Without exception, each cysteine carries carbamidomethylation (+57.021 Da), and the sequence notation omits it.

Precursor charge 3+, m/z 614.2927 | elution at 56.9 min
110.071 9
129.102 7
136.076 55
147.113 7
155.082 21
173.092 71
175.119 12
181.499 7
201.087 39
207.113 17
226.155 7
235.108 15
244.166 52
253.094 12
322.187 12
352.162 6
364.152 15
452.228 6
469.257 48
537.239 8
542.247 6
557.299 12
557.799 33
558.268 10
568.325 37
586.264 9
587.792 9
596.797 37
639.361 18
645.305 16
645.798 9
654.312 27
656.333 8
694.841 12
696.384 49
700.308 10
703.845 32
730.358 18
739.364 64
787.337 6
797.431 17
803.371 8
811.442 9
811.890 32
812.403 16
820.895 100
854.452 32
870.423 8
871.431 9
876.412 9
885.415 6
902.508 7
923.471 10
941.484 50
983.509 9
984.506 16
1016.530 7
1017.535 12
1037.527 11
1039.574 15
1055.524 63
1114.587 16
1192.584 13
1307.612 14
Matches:
#1 AEYAVDHNSGTGAVFFR | near certain, 99%
Elemental formula: C82H117N23O26 | Monoisotopic mass: 1839.8540 Da | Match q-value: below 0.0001
Fragment ions:
- immonium H, 110.071
- immonium Y, 136.076
- a(2), 173.092
- y(1), 175.119
- b(2), 201.087
- YA-CO internal, 207.113
- YA internal, 235.108
- DH internal, 253.094
- y(2), 322.187
- VDH internal, 352.162
- b(3), 364.152
- y(3)-NH3, 452.228
- y(3), 469.257
- y(4), 568.325
- y(11)-H2O^2, 587.792
- y(11)^2, 596.797
- y(5), 639.361
- y(12)-H2O^2, 645.305
- y(12)-NH3^2, 645.798
- y(12)^2, 654.312
- y(13)-H2O^2, 694.841
- y(6), 696.384
- y(13)^2, 703.845
- y(14)-H2O^2, 730.358
- y(14)^2, 739.364
- y(7), 797.431
- y(15)-H2O^2, 811.890
- y(15)^2, 820.895
- y(8), 854.452
- y(16)-H2O^2, 876.412
- y(16)^2, 885.415
- y(9)-H2O, 923.471
- y(9), 941.484
- y(10)-H2O, 1037.527
- y(10), 1055.524
- y(11), 1192.584
- y(12), 1307.612

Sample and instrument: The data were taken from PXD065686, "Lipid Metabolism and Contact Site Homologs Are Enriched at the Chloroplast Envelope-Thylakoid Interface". The sample was obtained from Lathyrus oleraceus. The study asks how lipids move from the chloroplast envelope to the thylakoid membrane, testing for direct membrane contacts. Pea chloroplast membranes were split into inner envelope and thylakoid fractions and then separated on continuous sucrose gradients. Serial gradient fractions were profiled by proteomics to find proteins enriched in an intermediate-density membrane population. Sample conditions: material: chloroplast membrane fraction; extract: sucrose gradient membrane fraction, in-gel tryptic digest. Proteolysis was carried out with trypsin. Run on Orbitrap Eclipse.